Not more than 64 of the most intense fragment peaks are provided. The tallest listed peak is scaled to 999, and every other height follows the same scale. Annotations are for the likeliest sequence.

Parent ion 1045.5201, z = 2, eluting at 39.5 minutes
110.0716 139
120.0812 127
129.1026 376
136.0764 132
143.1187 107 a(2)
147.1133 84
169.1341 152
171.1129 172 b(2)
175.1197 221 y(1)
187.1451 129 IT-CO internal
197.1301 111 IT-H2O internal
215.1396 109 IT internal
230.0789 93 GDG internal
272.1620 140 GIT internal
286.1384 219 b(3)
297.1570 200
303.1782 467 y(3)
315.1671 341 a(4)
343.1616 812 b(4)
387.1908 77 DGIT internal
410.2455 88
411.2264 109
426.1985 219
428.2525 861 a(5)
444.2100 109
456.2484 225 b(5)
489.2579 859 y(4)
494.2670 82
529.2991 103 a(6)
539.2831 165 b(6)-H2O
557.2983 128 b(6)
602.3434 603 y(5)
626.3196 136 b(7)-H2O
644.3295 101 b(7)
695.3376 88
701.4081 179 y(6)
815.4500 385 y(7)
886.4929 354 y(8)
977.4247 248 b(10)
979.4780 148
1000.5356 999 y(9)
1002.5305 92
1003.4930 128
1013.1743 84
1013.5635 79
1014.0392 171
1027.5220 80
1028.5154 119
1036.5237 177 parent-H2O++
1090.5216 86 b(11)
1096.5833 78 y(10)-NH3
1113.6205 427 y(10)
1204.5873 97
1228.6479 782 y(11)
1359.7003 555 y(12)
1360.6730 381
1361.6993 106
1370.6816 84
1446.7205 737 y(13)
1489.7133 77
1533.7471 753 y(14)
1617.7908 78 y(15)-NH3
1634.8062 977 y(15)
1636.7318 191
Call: IGDGITSSMDINANVIWGAR [0.99]
Modified residues: none
Elemental formula: C89H144N26O30S
Matched intensity: 78%
Bonds covered: 17 of 19
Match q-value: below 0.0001
Neutral mass: 2089.026 Da
Order not shown by the fragments: I1-G2, G18-A19

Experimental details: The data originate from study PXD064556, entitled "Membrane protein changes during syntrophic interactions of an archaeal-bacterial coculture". Species in the dataset: Nitratidesulfovibrio vulgaris str. Hildenborough and Methanococcus maripaludis S2. Conditions of this sample: treatment: monoculture; material: whole cells; medium: CCMA medium, anaerobic, 37 °C; time: stationary phase. Protein digestion was performed with trypsin. The spectra come from Orbitrap Exploris 480, and fragmentation was by HCD.